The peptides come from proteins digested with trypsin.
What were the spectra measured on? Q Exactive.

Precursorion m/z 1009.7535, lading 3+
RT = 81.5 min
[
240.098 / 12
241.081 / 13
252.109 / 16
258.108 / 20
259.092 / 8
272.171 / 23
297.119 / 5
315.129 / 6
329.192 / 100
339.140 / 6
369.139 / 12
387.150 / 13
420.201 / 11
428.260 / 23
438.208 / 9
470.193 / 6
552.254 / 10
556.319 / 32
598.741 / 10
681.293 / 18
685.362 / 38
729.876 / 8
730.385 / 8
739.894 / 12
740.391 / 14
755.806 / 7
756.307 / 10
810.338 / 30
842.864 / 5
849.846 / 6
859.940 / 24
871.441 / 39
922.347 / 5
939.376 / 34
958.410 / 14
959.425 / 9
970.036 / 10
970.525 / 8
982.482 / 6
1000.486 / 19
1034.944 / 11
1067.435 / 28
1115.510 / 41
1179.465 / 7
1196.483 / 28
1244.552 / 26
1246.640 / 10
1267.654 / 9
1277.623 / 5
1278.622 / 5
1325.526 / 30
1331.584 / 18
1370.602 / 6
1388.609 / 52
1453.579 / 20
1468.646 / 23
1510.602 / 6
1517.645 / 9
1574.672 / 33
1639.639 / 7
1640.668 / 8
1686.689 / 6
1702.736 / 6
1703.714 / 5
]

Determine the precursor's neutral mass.
Multiplying (m/z − 1.00728) by 3 gives a neutral mass of 3026.239 Da.

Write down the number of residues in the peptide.
It contains 26 residues.

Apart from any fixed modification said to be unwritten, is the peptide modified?
No modification to report.

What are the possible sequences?
NHSVNEEEQEEQGEGSEDEWEQVGPR, probability 99%

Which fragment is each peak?
240.10 (internal EQ-18); 241.08 (internal EE-18); 252.11 (b2); 258.11 (internal EQ); 259.09 (internal EE); 272.17 (y2); 297.12 (internal EQG-18); 315.13 (internal EQG); 329.19 (y3); 339.14 (b3); 369.14 (internal EEQ-18); 387.15 (internal EEQ); 420.20 (b4-18); 428.26 (y4); 438.21 (b4); 470.19 (b8^2); 552.25 (b5); 556.32 (y5); 598.74 (b10^2); 681.29 (b6); 685.36 (y6); 755.81 (b13^2); 756.31 (b13^2 isotope); 810.34 (b7); 842.86 (y15-18^2); 871.44 (y7); 922.35 (b8-17); 939.38 (b8); 982.48 (y8-18); 1000.49 (y8); 1067.44 (b9); 1115.51 (y9); 1179.47 (b10-17); 1196.48 (b10); 1244.55 (y10); 1325.53 (b11); 1331.58 (y11); 1370.60 (y12-18); 1388.61 (y12); 1453.58 (b12); 1510.60 (b13); 1517.65 (y13); 1574.67 (y14); 1639.64 (b14); 1702.74 (y15)

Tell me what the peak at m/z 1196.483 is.
m/z 1196.483 is identified as b10, representing the first 10 residues (NHSVNEEEQE), charge 1+.

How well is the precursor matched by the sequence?
Calculation gives m/z 1009.7539, hence an error of -0.4 ppm.

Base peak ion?
m/z 329.192 corresponds to y3, i.e. the last 3 residues (GPR), charge 1+.